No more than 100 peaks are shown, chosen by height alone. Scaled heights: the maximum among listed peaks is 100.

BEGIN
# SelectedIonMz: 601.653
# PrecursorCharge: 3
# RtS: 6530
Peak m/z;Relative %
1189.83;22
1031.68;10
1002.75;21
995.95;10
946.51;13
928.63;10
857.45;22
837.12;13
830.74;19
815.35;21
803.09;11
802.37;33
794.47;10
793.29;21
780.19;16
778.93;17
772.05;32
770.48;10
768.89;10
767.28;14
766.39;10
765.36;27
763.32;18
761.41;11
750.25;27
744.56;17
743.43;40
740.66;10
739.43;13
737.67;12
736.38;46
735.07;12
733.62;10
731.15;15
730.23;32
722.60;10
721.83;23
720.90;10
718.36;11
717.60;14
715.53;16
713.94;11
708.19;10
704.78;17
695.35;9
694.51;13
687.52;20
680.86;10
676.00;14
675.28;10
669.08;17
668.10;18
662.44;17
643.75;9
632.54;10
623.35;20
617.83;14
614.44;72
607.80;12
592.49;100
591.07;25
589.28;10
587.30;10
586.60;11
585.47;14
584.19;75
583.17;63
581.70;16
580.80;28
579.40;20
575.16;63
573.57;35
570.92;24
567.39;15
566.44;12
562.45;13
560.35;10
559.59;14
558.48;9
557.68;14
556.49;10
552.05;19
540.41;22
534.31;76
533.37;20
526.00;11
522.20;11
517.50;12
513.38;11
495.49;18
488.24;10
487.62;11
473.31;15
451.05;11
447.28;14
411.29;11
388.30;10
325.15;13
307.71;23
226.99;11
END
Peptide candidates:
#1 FVGFATLPINEPEAAAR [99%]
Mods: none | Molecular formula: C83H127N21O24 | Calculated mass: 1801.9363 Da | From protein: Amidohydrolase family protein (NWMN_2479, A0A0H3KJ04) | Order taken from the database: F1-V2, G3-T6, P8-I9, A14-R17
Marked peaks: 534.31 [y10++], 614.44 [y6+], 736.38 [b7+], 743.43 [y7+], 591.07 [y11++], 857.45 [y8+], 623.35 [b6+], 744.56 [y7+ M+1], 778.93 [y15++], 946.51 [b9+], 517.50 [y5+], 388.30 [y4+]

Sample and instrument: The analysed material came from Staphylococcus aureus subsp. aureus str. Newman. The proteins had been digested by trypsin. Dissociation method: CID. Fragment m/z values are accurate only to about 0.5.